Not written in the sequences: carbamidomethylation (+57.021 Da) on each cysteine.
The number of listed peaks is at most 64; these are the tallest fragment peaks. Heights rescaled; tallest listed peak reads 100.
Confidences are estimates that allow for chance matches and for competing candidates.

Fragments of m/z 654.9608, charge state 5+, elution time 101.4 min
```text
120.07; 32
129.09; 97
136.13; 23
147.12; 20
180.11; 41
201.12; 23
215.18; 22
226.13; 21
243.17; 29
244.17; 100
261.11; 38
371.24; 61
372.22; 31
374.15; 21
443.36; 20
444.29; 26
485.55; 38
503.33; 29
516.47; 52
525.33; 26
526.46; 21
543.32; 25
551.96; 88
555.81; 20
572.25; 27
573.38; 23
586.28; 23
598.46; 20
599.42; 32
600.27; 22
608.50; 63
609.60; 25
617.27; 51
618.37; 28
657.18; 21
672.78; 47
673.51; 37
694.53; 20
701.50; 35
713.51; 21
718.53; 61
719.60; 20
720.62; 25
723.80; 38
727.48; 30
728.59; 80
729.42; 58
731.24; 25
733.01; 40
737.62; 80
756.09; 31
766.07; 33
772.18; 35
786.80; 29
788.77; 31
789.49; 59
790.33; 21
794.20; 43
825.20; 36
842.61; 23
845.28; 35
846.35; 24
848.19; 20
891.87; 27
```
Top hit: IM[Oxidation]LENLDLEGEKVALLEELATTKSELKPK
Conf.: 0.99
Not ruled out: none close
Backbone bonds with an ion: 13 of 28
Source protein: DNA-directed RNA polymerase subunit beta' (rpoC, A0A147I2Q2)
Neutral mass: 3269.768 Da
Order taken from the database: I1-M2, L6-D7, L8-A14, E17-A20, T21-K23, S24-E25, L26-K27
Marked peaks:
mz,ion
129.09,y1-H2O
147.12,y1
226.13,y2-H2O
243.17,b2-H2O or y4 2+
244.17,y2
261.11,b2
374.15,b3
485.55,y4
503.33,b4
516.47,y9 2+
617.27,b5
701.50,y6
737.62,y13 2+
786.80,b14 2+
794.20,y14 2+
845.28,b7
846.35,b7 13C

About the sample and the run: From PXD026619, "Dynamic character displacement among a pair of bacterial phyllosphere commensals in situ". Species in the dataset: Rhizobium sp. Leaf68 and Sphingomonas sp. Leaf257. Protease: trypsin. Fragment spectra were generated by HCD and measured on Orbitrap Fusion. Fragments were measured at unit resolution, so match them within 0.5 m/z.